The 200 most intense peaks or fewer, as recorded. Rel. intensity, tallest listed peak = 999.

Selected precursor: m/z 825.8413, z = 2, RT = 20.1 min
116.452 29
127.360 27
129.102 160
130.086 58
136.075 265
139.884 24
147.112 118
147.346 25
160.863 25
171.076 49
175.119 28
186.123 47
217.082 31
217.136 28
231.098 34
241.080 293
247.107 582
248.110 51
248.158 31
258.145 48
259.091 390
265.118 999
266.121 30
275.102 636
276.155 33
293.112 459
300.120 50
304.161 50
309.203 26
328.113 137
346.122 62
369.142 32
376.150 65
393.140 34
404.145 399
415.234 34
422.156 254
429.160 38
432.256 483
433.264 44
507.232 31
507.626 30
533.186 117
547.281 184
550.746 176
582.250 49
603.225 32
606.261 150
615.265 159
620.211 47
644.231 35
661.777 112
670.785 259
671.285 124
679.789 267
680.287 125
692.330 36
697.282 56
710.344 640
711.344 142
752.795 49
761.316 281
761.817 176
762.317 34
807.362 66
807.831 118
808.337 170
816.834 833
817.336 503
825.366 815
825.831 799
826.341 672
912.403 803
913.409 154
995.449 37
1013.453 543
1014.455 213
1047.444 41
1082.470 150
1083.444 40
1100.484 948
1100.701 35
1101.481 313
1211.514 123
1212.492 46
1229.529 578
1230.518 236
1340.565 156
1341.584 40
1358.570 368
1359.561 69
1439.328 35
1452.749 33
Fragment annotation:
| m/z | ion |
|---|---|
| 129.102 | y1-H2O |
| 130.086 | y1-NH3 |
| 136.075 | imm(Y) |
| 147.112 | y1 |
| 217.082 | int ES |
| 231.098 | int EE-CO |
| 241.080 | int EE-H2O |
| 258.145 | y2-H2O |
| 259.091 | int EE |
| 265.118 | a2 |
| 266.121 | a2 isotope |
| 275.102 | b2-H2O |
| 276.155 | y2 |
| 293.112 | b2 |
| 328.113 | int EES-H2O |
| 346.122 | int EES |
| 404.145 | b3-H2O |
| 415.234 | y3-NH3 |
| 422.156 | b3 |
| 432.256 | y3 |
| 507.232 | y8^2 |
| 533.186 | b4-H2O |
| 547.281 | y4 |
| 550.746 | y9^2 |
| 606.261 | y10-H2O^2 |
| 615.265 | y10^2 |
| 620.211 | b5-H2O |
| 670.785 | y11-H2O^2 |
| 671.285 | y11-H2O^2 isotope |
| 679.789 | y11^2 |
| 680.287 | y11^2 isotope |
| 692.330 | y5-H2O |
| 710.344 | y5 |
| 711.344 | y5 isotope |
| 752.795 | b12^2 |
| 761.316 | y12^2 |
| 761.817 | y12^2 isotope |
| 762.317 | y12^2 2nd isotope |
| 807.362 | y6-H2O |
| 808.337 | y6-NH3 |
| 816.834 | prec-H2O^2 |
| 817.336 | prec-H2O^2 isotope |
| 912.403 | y7 |
| 913.409 | y7 isotope |
| 995.449 | y8-H2O |
| 1013.453 | y8 |
| 1014.455 | y8 isotope |
| 1082.470 | y9-H2O |
| 1083.444 | y9-NH3 |
| 1100.484 | y9 |
| 1101.481 | y9 isotope |
| 1211.514 | y10-H2O |
| 1212.492 | y10-NH3 |
| 1229.529 | y10 |
| 1340.565 | y11-H2O |
| 1358.570 | y11 |
Top candidate: EYEESTSDYDREK
Confidence: secure, 99%
Modifications: none | Elemental formula: C68H99N17O31 | Monoisotopic mass: 1649.6693 Da | Matched intensity: 76% | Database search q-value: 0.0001 | Residues the ladder does not order: S7-D8

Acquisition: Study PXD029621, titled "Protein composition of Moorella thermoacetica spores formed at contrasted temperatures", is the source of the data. Organism(s): Moorella thermoacetica ATCC 39073. Conditions of this sample: strain: ATCC 39073; material: spores; treatment: sporulation at 55 °C; medium: meat liver agar; extract: total spore protein extract. Digestion: trypsin. Mass spectrometer Exactive Plus, fragmentation HCD.